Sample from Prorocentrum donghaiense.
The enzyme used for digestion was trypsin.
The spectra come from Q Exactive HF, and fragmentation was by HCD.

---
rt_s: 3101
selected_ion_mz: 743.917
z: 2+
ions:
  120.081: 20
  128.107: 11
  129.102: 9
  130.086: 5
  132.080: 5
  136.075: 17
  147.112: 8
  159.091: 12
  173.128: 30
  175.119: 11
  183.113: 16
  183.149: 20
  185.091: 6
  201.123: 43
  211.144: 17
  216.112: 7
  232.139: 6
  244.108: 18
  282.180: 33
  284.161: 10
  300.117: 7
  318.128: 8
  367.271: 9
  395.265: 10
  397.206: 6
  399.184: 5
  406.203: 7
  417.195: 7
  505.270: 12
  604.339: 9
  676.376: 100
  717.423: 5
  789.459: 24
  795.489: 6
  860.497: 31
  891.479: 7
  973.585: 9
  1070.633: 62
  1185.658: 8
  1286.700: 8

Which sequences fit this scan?
VTTDPLAIPFSIGR (firm)

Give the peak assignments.
120.081 [F immonium] | 173.128 [a2] | 175.119 [y1] | 183.113 [b2-18] | 183.149 [int(PL-28)] | 201.123 [b2] | 211.144 [int(PL)] | 232.139 [y2] | 282.180 [int(PLA)] | 284.161 [b3-18] | 300.117 [int(TTD-18)] | 318.128 [int(TTD)] | 395.265 [int(PLAI)] | 397.206 [int(DPLA)] | 399.184 [b4-18] | 417.195 [b4] | 676.376 [y6] | 789.459 [y7] | 860.497 [y8] | 973.585 [y9] | 1070.633 [y10] | 1185.658 [y11] | 1286.700 [y12]

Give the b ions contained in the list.
b2 and b4.

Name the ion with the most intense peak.
Peak at m/z 676.376, assigned y6: the last 6 residues (PFSIGR), charge 1+.

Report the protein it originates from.
Phospholipid/glycerol acyltransferase domain-containing protein (PCOR1329_LOCUS4567, A0ABN9PRX4, Prorocentrum cordatum), residues 314 to 327.